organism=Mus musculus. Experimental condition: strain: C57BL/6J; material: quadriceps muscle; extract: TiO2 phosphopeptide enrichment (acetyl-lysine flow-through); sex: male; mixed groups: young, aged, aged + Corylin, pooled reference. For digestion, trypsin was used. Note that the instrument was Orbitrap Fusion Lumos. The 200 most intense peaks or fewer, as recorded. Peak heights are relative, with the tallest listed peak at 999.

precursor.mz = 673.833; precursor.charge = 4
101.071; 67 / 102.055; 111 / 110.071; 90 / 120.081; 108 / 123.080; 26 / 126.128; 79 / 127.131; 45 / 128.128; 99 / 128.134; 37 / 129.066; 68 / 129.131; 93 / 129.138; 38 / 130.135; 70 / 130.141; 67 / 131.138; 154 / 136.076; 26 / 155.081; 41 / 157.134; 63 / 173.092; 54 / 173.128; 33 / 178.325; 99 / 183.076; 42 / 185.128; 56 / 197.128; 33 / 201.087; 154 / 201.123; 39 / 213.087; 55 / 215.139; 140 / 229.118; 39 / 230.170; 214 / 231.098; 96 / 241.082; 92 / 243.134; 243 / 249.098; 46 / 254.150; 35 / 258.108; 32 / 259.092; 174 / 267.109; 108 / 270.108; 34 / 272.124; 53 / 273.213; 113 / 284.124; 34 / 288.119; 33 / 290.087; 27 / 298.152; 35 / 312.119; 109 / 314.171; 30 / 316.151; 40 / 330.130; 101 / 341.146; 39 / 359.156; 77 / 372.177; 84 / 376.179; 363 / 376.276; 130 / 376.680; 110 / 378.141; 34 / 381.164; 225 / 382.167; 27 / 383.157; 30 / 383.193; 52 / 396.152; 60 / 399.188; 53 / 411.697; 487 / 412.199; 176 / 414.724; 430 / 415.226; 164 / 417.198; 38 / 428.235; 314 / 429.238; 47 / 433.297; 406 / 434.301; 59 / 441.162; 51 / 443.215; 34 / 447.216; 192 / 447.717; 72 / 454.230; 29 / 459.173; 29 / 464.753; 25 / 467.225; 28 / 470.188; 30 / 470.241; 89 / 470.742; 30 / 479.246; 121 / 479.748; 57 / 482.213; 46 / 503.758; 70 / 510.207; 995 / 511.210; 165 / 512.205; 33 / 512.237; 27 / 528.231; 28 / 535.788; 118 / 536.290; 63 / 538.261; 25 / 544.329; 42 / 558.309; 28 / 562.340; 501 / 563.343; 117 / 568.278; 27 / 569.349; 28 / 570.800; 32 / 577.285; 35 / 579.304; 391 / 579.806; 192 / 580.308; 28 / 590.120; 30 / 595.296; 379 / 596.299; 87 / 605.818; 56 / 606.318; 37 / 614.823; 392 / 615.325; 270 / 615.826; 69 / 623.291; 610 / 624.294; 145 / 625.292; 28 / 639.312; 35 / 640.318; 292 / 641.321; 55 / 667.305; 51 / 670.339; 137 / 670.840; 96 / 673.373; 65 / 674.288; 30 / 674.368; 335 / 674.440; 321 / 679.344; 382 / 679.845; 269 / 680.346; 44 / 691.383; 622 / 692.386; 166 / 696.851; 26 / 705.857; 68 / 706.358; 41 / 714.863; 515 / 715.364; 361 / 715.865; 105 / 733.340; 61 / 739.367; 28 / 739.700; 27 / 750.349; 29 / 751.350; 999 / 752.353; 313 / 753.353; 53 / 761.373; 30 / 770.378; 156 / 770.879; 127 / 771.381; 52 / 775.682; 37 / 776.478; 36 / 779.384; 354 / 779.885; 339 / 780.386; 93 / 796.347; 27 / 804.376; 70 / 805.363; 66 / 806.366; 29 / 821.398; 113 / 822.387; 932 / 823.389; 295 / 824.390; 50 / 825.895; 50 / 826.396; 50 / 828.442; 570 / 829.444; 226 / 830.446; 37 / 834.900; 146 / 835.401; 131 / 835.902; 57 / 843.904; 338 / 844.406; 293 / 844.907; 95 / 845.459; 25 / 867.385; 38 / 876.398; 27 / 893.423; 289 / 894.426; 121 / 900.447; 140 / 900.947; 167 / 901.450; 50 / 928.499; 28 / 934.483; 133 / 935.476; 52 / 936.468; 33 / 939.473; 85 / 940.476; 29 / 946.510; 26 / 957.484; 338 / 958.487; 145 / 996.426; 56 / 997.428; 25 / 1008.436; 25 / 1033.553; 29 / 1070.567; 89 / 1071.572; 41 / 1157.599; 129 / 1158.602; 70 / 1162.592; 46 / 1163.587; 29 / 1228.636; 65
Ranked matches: {"[TMT6plex]-C[Trioxidation]ELQAALEEAEASLEHEEGK[TMT6plex]": "tentative, 45%", "[TMT6plex]-C[Trioxidation]EIQAALEEAEASLEHEEGK[TMT6plex]": "tentative, 45%"}
The sequence fits with Ile and with Leu.
Precursor neutral mass: 2691.303 Da
Explained peaks (first sequence):
101.071: immonium Q
102.055: immonium E
110.071: immonium H
126.128: reporter
127.131: reporter
128.128: reporter
128.134: reporter
129.131: reporter
129.138: reporter
130.135: reporter
130.141: reporter
131.138: reporter
157.134: internal AL-28
173.092: internal EA-28
173.128: internal SL-28
183.076: internal EA-18
185.128: internal AL
201.087: internal EA
201.123: internal SL
215.139: internal EL-28
230.170: cleaved tag
231.098: internal EE-28
241.082: internal EE-18
243.134: internal EL
249.098: internal EH-18
259.092: internal EE
267.109: internal EH
270.108: internal EAS-18
272.124: internal AEA
288.119: internal EAS
312.119: internal EEA-18
314.171: internal ALE
330.130: internal EEA
359.156: internal AEAS
372.177: internal LEE
376.276: y1
378.141: internal EHE-18
381.164: b1
382.167: b1 isotope
396.152: internal EHE
414.724: y5^2+
415.226: y5^2+ isotope
433.297: y2
434.301: y2 isotope
443.215: internal ALEE
459.173: internal EEAE
467.225: internal SLEH
470.241: y6-18^2+
470.742: y6-18^2+ isotope
479.246: y6^2+
479.748: y6^2+ isotope
482.213: a2
510.207: b2
511.210: b2 isotope
535.788: y7^2+
536.290: y7^2+ isotope
544.329: y3-18
562.340: y3
563.343: y3 isotope
579.304: y8^2+
579.806: y8^2+ isotope
580.308: y8^2+ 2nd isotope
595.296: a3
596.299: a3 isotope
605.818: y9-18^2+
606.318: y9-18^2+ isotope
614.823: y9^2+
615.325: y9^2+ isotope
615.826: y9^2+ 2nd isotope
623.291: b3
624.294: b3 isotope
625.292: b3 2nd isotope
670.339: y10-18^2+
670.840: y10-18^2+ isotope
673.373: y4-18
679.344: y10^2+
679.845: y10^2+ isotope
680.346: y10^2+ 2nd isotope
691.383: y4
692.386: y4 isotope
705.857: y11-18^2+
706.358: y11-18^2+ isotope
714.863: y11^2+
715.364: y11^2+ isotope
715.865: y11^2+ 2nd isotope
733.340: b4-18
751.350: b4
752.353: b4 isotope
753.353: b4 2nd isotope
770.378: y12-18^2+
770.879: y12-18^2+ isotope
771.381: y12-18^2+ 2nd isotope
779.384: y12^2+
779.885: y12^2+ isotope
780.386: y12^2+ 2nd isotope
804.376: b5-18
805.363: b5-17
806.366: b5-17 isotope
822.387: b5
823.389: b5 isotope
824.390: b5 2nd isotope
828.442: y5
829.444: y5 isotope
830.446: y5 2nd isotope
834.900: y13-18^2+
835.401: y13-18^2+ isotope
835.902: y13-18^2+ 2nd isotope
843.904: y13^2+
844.406: y13^2+ isotope
844.907: y13^2+ 2nd isotope
876.398: b6-17
893.423: b6
894.426: b6 isotope
900.447: y14^2+
900.947: y14^2+ isotope
901.450: y14^2+ 2nd isotope
939.473: y6-18
940.476: y6-18 isotope
957.484: y6
958.487: y6 isotope
1070.567: y7
1071.572: y7 isotope
1157.599: y8
1158.602: y8 isotope
1228.636: y9